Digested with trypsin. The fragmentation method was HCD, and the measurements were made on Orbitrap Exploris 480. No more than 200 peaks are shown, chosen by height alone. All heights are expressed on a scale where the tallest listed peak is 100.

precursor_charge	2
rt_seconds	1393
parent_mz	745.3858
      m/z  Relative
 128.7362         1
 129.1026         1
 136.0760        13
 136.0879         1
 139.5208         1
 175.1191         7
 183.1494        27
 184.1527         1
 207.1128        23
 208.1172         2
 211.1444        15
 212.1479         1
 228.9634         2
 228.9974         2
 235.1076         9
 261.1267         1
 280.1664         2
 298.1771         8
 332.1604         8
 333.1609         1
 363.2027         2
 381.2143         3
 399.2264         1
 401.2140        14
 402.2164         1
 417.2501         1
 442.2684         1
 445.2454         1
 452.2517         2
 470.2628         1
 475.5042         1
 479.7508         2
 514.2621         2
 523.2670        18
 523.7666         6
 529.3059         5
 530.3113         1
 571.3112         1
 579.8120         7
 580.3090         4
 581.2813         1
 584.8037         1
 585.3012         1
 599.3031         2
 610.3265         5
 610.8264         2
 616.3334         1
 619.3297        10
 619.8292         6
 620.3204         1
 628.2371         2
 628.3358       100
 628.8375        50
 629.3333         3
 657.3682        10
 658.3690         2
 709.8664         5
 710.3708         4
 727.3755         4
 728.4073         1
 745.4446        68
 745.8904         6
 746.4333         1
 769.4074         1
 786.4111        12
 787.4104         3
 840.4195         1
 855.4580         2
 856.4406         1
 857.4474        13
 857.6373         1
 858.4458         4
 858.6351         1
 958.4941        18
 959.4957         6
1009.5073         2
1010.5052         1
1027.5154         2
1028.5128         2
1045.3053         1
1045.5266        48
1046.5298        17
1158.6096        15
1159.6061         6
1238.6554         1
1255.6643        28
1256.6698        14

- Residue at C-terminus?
  R (arginine).

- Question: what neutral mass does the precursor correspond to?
  Result 1488.757 Da; calc: (m/z − 1.00728) × 2.

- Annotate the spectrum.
  y1 = 175.12, y3 = 401.21, y4 = 529.31, y5 = 657.37, y6 = 786.41, y7 = 857.45, y8 = 958.49, y8^2+ = 479.75, y9 = 1045.53, y9^2+ = 523.27, y10 = 1158.61, y10^2+ = 579.81, y11 = 1255.66, y11^2+ = 628.34, y12^2+ = 709.87, b2 = 235.11, b3 = 332.16, b4 = 445.25, y7-NH3 = 840.42, y9-H2O = 1027.52, y11-H2O^2+ = 619.33, b5-H2O = 514.26, b11-H2O^2+ = 584.80, a2 = 207.11, a4 = 417.25, internal PL-CO = 183.15, internal PL = 211.14, internal PLS-H2O = 280.17, internal PLS = 298.18, internal PLST = 399.23, internal PLSTA = 470.26, internal PLSTAE = 599.30, Imm-Y = 136.08, internal PL-CO iso1 = 184.15, a2 iso1 = 208.12, internal PL iso1 = 212.15, b3 iso1 = 333.16, y3 iso1 = 402.22, y9^2+ iso1 = 523.77, y4 iso1 = 530.31, y10^2+ iso1 = 580.31, b11-H2O^2+ iso1 = 585.30, y11-H2O^2+ iso1 = 619.83, y11^2+ iso1 = 628.84, y11^2+ iso2 = 629.33, y5 iso1 = 658.37, y12^2+ iso1 = 710.37, y6 iso1 = 787.41, y7 iso1 = 858.45, y8 iso1 = 959.50, y9-H2O iso1 = 1028.51, y9 iso1 = 1046.53, y10 iso1 = 1159.61, y11 iso1 = 1256.67

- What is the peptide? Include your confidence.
  AYPLSTAEQKPER, very high

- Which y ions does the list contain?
  y1, y3, y4, y5, y6, y7, y8, y9, y10, y11 and y12.